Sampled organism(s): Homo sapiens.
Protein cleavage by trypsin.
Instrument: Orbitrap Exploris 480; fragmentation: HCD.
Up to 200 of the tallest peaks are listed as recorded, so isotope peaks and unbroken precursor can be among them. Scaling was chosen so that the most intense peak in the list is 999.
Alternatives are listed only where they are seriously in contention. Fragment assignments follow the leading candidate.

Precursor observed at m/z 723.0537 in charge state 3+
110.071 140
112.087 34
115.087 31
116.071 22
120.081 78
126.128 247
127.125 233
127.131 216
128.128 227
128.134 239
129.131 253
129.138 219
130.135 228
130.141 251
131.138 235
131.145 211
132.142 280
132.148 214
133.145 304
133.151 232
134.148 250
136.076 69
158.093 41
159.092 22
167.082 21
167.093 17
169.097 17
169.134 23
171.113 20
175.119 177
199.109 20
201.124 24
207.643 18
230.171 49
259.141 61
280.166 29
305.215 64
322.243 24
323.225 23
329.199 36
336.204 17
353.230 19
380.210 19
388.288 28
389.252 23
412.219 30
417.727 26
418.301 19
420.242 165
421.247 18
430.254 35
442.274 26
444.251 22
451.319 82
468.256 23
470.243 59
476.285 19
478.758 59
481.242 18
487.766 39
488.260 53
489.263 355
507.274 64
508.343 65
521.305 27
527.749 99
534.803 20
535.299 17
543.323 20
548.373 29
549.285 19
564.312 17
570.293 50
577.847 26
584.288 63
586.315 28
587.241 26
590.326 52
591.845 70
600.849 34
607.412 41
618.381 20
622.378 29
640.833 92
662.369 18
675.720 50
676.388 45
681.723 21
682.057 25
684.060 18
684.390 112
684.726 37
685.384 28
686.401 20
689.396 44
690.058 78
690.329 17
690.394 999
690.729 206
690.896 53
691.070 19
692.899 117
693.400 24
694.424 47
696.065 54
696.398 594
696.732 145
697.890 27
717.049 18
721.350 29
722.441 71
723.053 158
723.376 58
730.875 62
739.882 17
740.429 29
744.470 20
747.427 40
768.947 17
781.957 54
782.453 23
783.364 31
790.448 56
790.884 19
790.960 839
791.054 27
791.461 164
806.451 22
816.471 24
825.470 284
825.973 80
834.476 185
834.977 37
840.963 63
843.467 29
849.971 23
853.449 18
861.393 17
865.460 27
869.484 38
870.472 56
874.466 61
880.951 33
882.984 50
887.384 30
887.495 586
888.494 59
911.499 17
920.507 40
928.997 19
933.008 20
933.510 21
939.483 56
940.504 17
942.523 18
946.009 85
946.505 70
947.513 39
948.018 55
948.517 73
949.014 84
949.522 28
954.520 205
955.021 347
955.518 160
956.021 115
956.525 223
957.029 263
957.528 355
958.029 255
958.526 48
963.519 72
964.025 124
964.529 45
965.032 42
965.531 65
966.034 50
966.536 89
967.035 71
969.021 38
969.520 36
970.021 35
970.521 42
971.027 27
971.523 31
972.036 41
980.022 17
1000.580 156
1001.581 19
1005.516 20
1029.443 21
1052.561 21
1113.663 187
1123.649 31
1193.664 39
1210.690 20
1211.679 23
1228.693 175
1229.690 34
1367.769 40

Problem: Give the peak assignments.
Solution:
y1 +R	175.12
y3 +LT	389.25
y4 +S	476.29
y5 +N	590.33
y6 +V	689.40
y7 +T	790.45
y8 +P	887.50
y8(2+)	444.25
y9 +L	1000.58
y10 +L	1113.66
y11 +D	1228.69
y12(2+) +R	692.90
y14(2+) +PV	790.96
y15(2+) +S[+79.9663]	874.47
b1 +[+304.2071]-D	420.24
b2 +S[+79.9663]	587.24
b4 +PV	783.36
b6(2+) +RD	527.75
b7(2+) +L	584.29
b8(2+) +L	640.83
b10(2+) +PT	739.88
y1-17	158.09
y2-17	259.14
y8-18	869.48
y8-17	870.47
y11-18	1210.69
y12-17	1367.77
y12-17(2+)	684.39
y14-18(2+)	781.96
y15-98(2+)	825.47
y15-18(2+)	865.46
b2-98	489.26
b3-98	586.32
b4-98	685.38
b6-98(2+)	478.76
b8-98(2+)	591.85
b10-18(2+)	730.88
b11-98(2+)	740.43
b13-98(2+)	840.96
b13-18(2+)	880.95
prec-98(3+)	690.39
prec-18(3+)	717.05
prec(3+)	723.05
int PT-28	171.11
int PT	199.11
int TV	201.12
int PVR	353.23
int PTVN	412.22
int PVRD	468.26
int PVRDLL	694.42
imm. R-17	112.09
whole tag	305.22
reporter ion	126.13
reporter ion	127.13
reporter ion	127.13
reporter ion	128.13
reporter ion	128.13
reporter ion	129.13
reporter ion	129.14
reporter ion	130.14
reporter ion	130.14
reporter ion	131.14
reporter ion	131.15
reporter ion	132.14
reporter ion	132.15
reporter ion	133.15
reporter ion	133.15
reporter ion	134.15
b1+i	421.25
prec-98(3+)+i	690.73
prec-98(3+)+2i	691.07
y12(2+)+i	693.40
y14-18(2+)+i	782.45
y14(2+)+i	791.46
y15-98(2+)+i	825.97
y8+i	888.49
y9+i	1001.58
y11+i	1229.69

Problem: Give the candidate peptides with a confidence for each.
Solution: {"[+304.2071]-DS[+79.9663]PVRDLLPTVNSLTR": 0.99}

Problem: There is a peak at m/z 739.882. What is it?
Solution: You are looking at b10(2+) at m/z 739.882, which corresponds to the first 10 residues (DSPVRDLLPT), charge 2+.

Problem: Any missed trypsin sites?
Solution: Cleavage did not occur after R5; the total is 1.

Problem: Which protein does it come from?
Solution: Proline/serine-rich coiled-coil protein 1 (PSRC1, Q6PGN9), residues 121 to 136.

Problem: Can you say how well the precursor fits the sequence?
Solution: Calc. m/z 723.0530, error +1.0 ppm.